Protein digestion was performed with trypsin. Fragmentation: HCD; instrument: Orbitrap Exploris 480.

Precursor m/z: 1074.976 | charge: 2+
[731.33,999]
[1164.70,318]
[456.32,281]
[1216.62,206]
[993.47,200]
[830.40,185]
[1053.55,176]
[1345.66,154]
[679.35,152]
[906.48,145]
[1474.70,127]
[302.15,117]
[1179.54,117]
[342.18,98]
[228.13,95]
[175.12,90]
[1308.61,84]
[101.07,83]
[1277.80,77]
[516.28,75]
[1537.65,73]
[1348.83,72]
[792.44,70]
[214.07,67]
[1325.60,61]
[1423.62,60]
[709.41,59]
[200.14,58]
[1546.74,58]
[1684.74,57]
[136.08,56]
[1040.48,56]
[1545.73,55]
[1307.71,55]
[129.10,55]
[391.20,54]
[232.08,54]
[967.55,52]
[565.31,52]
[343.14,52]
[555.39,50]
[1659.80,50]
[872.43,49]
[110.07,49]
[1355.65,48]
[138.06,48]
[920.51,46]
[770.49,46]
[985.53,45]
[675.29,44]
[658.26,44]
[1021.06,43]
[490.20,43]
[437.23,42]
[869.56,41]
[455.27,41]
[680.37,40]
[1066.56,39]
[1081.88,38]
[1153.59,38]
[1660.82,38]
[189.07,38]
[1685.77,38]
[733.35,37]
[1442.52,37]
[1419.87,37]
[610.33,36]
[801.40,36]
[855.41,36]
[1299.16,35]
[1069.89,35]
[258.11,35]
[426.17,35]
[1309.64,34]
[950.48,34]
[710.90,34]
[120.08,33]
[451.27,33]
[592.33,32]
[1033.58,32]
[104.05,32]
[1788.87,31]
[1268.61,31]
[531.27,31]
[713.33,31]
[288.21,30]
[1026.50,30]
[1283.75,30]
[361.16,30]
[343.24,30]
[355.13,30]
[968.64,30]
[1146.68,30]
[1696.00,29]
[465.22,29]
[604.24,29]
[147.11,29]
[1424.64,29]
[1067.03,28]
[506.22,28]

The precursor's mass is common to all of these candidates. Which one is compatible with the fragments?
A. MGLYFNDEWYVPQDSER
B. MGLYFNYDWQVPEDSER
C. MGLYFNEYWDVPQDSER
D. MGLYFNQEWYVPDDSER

Final answer: A, MGLYFNDEWYVPQDSER. Per candidate, the matched b and y ions number 13 for A, 9 for B, 11 for C and 9 for D.

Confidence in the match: 99%
Ions assigned:
175.12  y1
391.20  y3
506.22  y4
731.33  y6
830.40  y7
993.47  y8
1179.54  y9
1423.62  y11
1537.65  y12
1684.74  y13
189.07  b2
302.15  b3
465.22  b4
101.07  Q immonium
104.05  M immonium
120.08  F immonium
136.08  Y immonium
Likely co-fragmented peptide: NINIGM[+15.9949]AAALPDGNLIVPVIK/2 at m/z 1075.10, with y1 147.11, b2 228.13, b3 342.18, y4 456.32, y5 555.39, b9 872.43, y11 1164.70